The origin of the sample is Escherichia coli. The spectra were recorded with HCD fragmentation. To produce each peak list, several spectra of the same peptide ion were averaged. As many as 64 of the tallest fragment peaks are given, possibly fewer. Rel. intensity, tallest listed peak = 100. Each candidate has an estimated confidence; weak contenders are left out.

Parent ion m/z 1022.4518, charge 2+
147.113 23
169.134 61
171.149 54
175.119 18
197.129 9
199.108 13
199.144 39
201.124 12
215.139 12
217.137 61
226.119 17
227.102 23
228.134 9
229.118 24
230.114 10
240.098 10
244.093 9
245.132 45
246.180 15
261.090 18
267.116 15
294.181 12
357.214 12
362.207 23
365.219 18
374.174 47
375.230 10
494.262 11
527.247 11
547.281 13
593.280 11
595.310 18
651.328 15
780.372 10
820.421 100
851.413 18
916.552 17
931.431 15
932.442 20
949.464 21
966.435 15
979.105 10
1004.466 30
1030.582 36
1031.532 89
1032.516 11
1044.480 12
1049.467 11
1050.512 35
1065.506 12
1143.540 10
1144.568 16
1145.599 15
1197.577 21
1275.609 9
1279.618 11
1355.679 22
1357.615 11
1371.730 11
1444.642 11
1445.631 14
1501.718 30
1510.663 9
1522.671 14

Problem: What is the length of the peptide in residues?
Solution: Residues: 18.

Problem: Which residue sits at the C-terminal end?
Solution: K, lysine.

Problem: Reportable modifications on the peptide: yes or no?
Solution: Yes. What should be reported: carbamidomethylation on C8.

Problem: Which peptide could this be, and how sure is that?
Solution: VEQGDASC(cam)FTEPQTEAFK
P(correct): 99%

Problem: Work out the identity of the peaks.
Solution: 147.11 y1+, 201.12 a2+, 229.12 b2+, 244.09 int(GDA), 294.18 y2+, 365.22 y3+, 494.26 y4+, 527.25 int(PQTEA), 595.31 y5+, 820.42 y7+, 932.44 y8-NH3+, 949.46 y8+, 1050.51 y9+, 1197.58 y10+, 1357.62 y11+, 1444.64 y12+, 1445.63 y12+ iso1

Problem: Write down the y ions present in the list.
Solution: y1, y2, y3, y4, y5, y7, y8, y9, y10, y11 and y12.

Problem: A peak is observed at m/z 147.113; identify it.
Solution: m/z 147.113 = y1+; the last residue (K), charge 1+.

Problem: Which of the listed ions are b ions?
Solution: b2.